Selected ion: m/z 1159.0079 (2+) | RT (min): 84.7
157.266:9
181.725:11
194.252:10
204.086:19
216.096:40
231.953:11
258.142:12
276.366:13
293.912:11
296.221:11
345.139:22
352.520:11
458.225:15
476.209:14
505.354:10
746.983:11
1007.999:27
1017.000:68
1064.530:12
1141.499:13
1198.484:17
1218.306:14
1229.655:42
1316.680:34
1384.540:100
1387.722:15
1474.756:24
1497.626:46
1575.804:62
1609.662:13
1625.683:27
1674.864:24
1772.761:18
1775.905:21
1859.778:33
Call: NTEISFQLGEEFDETTADDR
Confidence: 0.90
PTMs: none; Theoretical neutral mass: 2316.0030 Da; Precursor mass error: -0.7 ppm; Explained intensity: 40%; Bond coverage: 9 of 19; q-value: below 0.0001; From protein: Fatty acid-binding protein, brain (FABP7, O15540); Position in protein: 60-79; Observed mass: 2316.001 Da; Order not shown by the fragments: N1-T2, G9-E10, E11-T16, A17-R20
Peak labels:
b2	216.096
b3	345.139
b4	458.225
y4	476.209
y10	1198.484
y12	1384.540
y13	1497.626
y14	1625.683
y15	1772.761
y16	1859.778
Probably co-isolated: GEVPC[+57.0215]TVTSASPLEEATLSELK [z=2] - y11 1229.655, y12 1316.680, y13 1387.722, y14 1474.756, y15 1575.804, y16 1674.864

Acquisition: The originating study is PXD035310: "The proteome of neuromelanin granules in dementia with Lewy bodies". organism=Homo sapiens. Digestion protease: trypsin. Data were collected with HCD fragmentation on Orbitrap Fusion Lumos.